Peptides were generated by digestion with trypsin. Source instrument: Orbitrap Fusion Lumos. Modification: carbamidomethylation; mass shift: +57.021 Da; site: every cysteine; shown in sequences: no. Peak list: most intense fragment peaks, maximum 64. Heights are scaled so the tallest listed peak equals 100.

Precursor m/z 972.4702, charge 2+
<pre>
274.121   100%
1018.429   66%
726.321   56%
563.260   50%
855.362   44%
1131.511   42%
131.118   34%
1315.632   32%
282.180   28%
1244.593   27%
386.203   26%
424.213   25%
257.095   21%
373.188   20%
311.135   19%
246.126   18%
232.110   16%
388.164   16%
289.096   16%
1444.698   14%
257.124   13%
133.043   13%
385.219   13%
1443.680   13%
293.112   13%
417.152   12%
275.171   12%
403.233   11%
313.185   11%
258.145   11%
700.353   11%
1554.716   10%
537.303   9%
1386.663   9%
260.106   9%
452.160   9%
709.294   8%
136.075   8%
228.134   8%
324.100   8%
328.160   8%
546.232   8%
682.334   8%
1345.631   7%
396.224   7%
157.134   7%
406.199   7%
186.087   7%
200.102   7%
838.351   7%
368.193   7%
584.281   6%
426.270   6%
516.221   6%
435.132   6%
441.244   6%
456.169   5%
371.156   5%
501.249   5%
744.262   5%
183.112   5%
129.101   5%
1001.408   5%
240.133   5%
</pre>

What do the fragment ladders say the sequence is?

The 2+ precursor at m/z 972.4702 corresponds to a neutral mass of 1942.926 Da.

Reading the y ions from the C-terminus, with water plus a proton (19.018) as the start:
y2 275.171: +256.153 = maybe K + Q; order not shown
y3 403.233: +128.062 = Q
y4 563.260: +160.027 = C(+57.02)
y5 726.321: +163.061 = Y
y6 855.362: +129.041 = E
y7 1018.429: +163.067 = Y
y8 1131.511: +113.082 = L/I
y9 1244.593: +113.082 = L/I
y10 1315.632: +71.039 = A
y11 1386.663: +71.031 = A
y12 1443.680: +57.017 = G
Delta (MH+ - last y): 500.25 = an unassigned stretch

b series, read from the N-terminus, starting from a proton (1.007):
b2 274.121: +273.114 = maybe C(+57.02) + L/I, or S + W; order not shown
b3 373.188: +99.067 = V
b4 501.249: +128.061 = Q
b? 700.353: +199.104 = maybe A + Q; order not shown

These steps get as far as [273.114 Da]VQGAALLYEYCQ[256.153 Da], leaving the gaps open. Mass does not tell L from I, so L stands for either.

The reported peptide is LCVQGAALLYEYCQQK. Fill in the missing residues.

273.114 Da is LC(cam), whose residues add up to 273.115.
256.153 Da is QK, whose residues add up to 256.154.
Its calculated mass is 1942.928 Da, and the precursor gives 1942.926.

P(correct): 0.99
Fragment assignments: y1-H2O (129.10); immonium C(cam) (133.04); immonium Y (136.08); int. QG (186.09); int. GAA (200.10); int. VQ (228.13); int. CV-CO (232.11); a2 (246.13); int. QQ (257.12); y2-NH3 (258.15); int. CV (260.11); b2 (274.12); y2 (275.17); int. CQ (289.10); int. YE (293.11); int. GAAL (313.19); int. YC (324.10); int. QGAA (328.16); b3 (373.19); y3-H2O (385.22); y3-NH3 (386.20); int. CVQ (388.16); y3 (403.23); int. LYE (406.20); int. CQQ (417.15); int. YCQ (452.16); b4 (501.25); y4-NH3 (546.23); y4 (563.26); b7-H2O (682.33); b7 (700.35); y5-NH3 (709.29); y5 (726.32); y6 (855.36); y7-NH3 (1001.41); y7 (1018.43); y8 (1131.51); y9 (1244.59); y10 (1315.63); y11 (1386.66); y12 (1443.68); y13-NH3 (1554.72)